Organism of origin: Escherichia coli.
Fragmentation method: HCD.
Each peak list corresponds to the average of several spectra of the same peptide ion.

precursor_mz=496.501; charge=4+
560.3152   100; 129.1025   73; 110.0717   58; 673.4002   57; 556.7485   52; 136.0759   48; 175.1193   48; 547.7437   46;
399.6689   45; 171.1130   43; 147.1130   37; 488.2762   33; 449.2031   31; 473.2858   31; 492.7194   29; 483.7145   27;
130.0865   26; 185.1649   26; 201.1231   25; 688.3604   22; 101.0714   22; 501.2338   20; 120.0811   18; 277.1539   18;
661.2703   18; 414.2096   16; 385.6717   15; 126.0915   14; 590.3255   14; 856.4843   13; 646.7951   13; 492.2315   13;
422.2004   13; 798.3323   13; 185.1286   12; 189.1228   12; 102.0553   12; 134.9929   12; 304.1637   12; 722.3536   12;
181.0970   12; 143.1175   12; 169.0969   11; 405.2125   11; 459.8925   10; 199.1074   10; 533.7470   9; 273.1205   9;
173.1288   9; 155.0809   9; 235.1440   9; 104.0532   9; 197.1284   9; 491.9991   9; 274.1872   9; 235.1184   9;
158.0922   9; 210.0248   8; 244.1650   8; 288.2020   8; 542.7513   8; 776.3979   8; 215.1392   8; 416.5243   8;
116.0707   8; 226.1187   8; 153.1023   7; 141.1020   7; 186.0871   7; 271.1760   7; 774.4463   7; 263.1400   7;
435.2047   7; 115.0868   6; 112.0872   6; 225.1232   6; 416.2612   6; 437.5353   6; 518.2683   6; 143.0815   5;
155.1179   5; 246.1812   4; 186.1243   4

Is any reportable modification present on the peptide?
Yes. Modification entry: carbamidomethylation on C6.

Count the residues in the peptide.
18 residues in total.

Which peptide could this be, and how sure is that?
{"RAADSC[+57.0215]HVSQPTLSGQIR": 0.99}

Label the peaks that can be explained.
560.32 -> y5, 110.07 -> imm. H, 673.40 -> y6, 556.75 -> b10++, 175.12 -> y1, 547.74 -> b10-H2O++, 399.67 -> b7++, 171.11 -> internal PT-CO, 449.20 -> b8++, 473.29 -> y4, 492.72 -> b9++, 483.71 -> b9-H2O++, 201.12 -> internal LS, 101.07 -> imm. Q, 661.27 -> b6, 414.21 -> b4, 646.80 -> b12-H2O++, 798.33 -> b7, 181.10 -> internal PT-H2O, 199.11 -> internal PT, 273.12 -> internal SGQ, 173.13 -> internal LS-CO, 197.13 -> internal TL-H2O, 492.00 -> prec-H2O++++, 158.09 -> y1-NH3, 288.20 -> y2, 215.14 -> internal TL, 226.12 -> internal QP, 186.09 -> internal GQ, 271.18 -> y2-NH3, 774.45 -> y7, 115.09 -> internal AA-CO, 112.09 -> imm. R-NH3, 416.26 -> y3, 437.54 -> b12+++, 143.08 -> internal AA

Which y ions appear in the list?
y1, y2, y3, y4, y5, y6 and y7.

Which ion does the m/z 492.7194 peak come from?
The annotation at m/z 492.7194 is b9++, which stands for the first 9 residues (RAADSCHVS), charge 2+.

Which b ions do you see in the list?
b4, b6, b7, b8, b9, b10 and b12.

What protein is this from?
DNA-binding transcriptional dual regulator OxyR (oxyR, P0ACQ4), residues 20 to 37.